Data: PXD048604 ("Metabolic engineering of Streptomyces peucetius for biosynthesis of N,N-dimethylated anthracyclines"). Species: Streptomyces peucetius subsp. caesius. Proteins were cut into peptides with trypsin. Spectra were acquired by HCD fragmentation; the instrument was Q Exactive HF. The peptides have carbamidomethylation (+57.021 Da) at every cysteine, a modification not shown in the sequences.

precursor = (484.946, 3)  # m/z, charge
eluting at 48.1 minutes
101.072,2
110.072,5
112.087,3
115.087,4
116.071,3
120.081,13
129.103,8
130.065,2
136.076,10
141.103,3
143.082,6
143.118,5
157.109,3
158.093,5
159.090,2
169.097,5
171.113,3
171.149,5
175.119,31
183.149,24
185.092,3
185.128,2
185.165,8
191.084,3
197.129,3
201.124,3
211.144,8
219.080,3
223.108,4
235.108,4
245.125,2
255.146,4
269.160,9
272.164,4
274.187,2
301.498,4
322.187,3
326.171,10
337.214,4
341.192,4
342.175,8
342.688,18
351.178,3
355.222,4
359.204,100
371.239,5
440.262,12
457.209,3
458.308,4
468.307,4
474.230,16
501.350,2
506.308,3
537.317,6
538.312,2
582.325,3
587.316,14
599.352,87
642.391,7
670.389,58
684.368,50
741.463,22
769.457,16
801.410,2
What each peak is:
- 175.119: y(1)
- 359.204: y(3)
- 474.230: y(4)
- 587.316: y(5)
- 684.368: y(6)
- 342.688: y(6)^2+
- 371.239: b(3)
- 599.352: b(5)
- 670.389: b(6)
- 769.457: b(7)
- 157.109: y(1)-H2O
- 158.093: y(1)-NH3
- 245.125: y(2)-NH3
- 341.192: y(3)-H2O
- 342.175: y(3)-NH3
- 457.209: y(4)-NH3
- 582.325: b(5)-NH3
- 642.391: a(6)
- 741.463: a(7)
- 143.118: internal AV-CO
- 171.113: internal AV
- 183.149: internal PL-CO
- 185.092: internal PS
- 197.129: internal VP
- 211.144: internal PL
- 326.171: internal PLD
- 112.087: Imm-R-NH3
Suggested sequence: RTLLDAVPLDPSR [99%]
Monoisotopic mass: 1451.8096 Da
Matched intensity: 75%